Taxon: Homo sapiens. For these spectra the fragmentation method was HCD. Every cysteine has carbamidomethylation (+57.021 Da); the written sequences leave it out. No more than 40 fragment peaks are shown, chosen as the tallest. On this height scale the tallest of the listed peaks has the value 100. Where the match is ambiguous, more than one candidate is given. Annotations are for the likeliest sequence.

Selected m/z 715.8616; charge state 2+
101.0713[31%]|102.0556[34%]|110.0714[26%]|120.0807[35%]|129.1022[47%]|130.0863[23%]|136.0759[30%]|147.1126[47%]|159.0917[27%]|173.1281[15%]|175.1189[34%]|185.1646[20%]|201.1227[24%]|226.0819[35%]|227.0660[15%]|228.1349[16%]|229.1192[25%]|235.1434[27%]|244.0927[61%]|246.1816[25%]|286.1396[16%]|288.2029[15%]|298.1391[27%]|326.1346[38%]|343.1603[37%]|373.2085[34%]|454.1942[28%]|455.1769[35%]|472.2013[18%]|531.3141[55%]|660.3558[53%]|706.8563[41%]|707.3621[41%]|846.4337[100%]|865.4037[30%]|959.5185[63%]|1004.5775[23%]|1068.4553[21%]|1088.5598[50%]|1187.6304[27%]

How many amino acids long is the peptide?
12 amino acid residues.

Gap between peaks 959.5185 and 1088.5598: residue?
A residue mass of 129.0426, that of glutamate (E), matches the observed gap of 129.0413.

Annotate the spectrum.
101.0713 a1+, 102.0556 imm. E, 129.1022 y1-H2O+, 130.0863 y1-NH3+, 147.1126 y1+, 159.0917 imm. W, 201.1227 int(VE-CO), 226.0819 b2-H2O+, 227.0660 b2-NH3+, 229.1192 int(VE), 244.0927 b2+, 246.1816 y2+, 286.1396 int(GEV), 326.1346 b3-NH3+, 343.1603 b3+, 454.1942 b4-H2O+, 455.1769 b4-NH3+, 472.2013 b4+, 531.3141 y5+, 660.3558 y6+, 706.8563 precursor-H2O++, 707.3621 precursor-H2O++ 13C, 846.4337 y7+, 959.5185 y8+, 1068.4553 b9-H2O+, 1088.5598 y9+, 1187.6304 y10+

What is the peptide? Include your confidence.
QDVELWEGEVVK 99%

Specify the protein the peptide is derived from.
LIM domain and actin-binding protein 1 (LIMA1, Q9UHB6), residues 727 to 738.

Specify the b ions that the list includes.
b2, b3 and b4.

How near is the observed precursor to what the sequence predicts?
Computed m/z 715.8617, giving -0.2 ppm error.

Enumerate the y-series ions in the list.
y1, y2, y5, y6, y7, y8, y9 and y10.